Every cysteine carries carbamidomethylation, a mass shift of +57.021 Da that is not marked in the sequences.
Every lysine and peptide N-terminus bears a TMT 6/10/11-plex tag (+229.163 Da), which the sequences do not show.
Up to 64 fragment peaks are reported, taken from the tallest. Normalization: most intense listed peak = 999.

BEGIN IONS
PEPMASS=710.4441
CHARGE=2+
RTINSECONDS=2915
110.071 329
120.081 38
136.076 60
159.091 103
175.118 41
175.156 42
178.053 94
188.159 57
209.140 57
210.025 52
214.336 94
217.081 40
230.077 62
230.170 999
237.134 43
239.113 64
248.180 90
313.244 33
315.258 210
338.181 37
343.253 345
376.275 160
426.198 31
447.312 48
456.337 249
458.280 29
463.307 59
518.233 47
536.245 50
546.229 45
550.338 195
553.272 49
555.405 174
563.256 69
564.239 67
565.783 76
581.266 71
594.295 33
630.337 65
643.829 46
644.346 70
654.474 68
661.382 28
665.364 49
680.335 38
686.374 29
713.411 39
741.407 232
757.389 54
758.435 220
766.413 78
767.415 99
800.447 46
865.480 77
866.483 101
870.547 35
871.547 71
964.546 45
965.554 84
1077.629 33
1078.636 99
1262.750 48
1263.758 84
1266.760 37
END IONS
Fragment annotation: y1 = 376.28; y2 = 463.31; y3 = 550.34; y4 = 665.36; y5 = 766.41; y6 = 865.48; y7 = 964.55; y8 = 1077.63; b1 = 343.25; b2 = 456.34; b3 = 555.41; b4 = 654.47; b6 = 870.55; a1 = 315.26; intact tag = 230.17
Candidate peptides:
1. IIVVTDSSK	secure
Modified residues: only the fixed ones
Chemical formula: C58[13C]8H116N12[15N]2O19
Precursor mass error: -1.0 ppm
Explained intensity: 45%
Backbone bonds with an ion: 8 of 8
Observed mass: 1418.874 Da
Order taken from the database: none

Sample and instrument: Enzyme: trypsin.